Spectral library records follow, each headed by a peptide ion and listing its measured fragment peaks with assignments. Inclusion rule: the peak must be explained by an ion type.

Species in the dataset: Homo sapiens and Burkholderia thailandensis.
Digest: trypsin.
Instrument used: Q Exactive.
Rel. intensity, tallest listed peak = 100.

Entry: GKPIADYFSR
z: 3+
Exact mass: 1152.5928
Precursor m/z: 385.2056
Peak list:
- pk 112.087 4 R-NH3 immonium
- pk 120.081 55 F immonium
- pk 136.076 100 Y immonium
- pk 158.093 9 y1-NH3
- pk 169.098 4 b2-NH3
- pk 175.119 32 y1
- pk 183.149 38 int(PI-CO)
- pk 186.124 19 b2
- pk 187.071 6 int(AD)
- pk 205.113 6 y3 2+
- pk 207.113 3 int(FS-CO)
- pk 211.144 19 int(PI)
- pk 235.108 4 int(FS)
- pk 245.125 12 y2-NH3
- pk 262.151 69 y2
- pk 282.181 14 int(PIA)
- pk 283.180 3 b3
- pk 286.645 5 y4 2+
- pk 368.265 3 a4
- pk 379.236 9 b4-NH3
- pk 391.208 6 y3-H2O
- pk 392.196 4 y3-NH3
- pk 396.260 11 b4
- pk 397.209 37 int(PIAD)
- pk 409.219 81 y3
- pk 450.270 3 b5-NH3
- pk 467.295 4 b5
- pk 564.314 3 b6-H2O
- pk 565.302 3 b6-NH3
- pk 572.283 30 y4
- pk 582.325 16 b6
- pk 669.300 3 y5-H2O
- pk 687.309 16 y5
- pk 740.336 3 y6-H2O
- pk 758.350 6 y6
- pk 871.431 3 y7
ID confidence: secure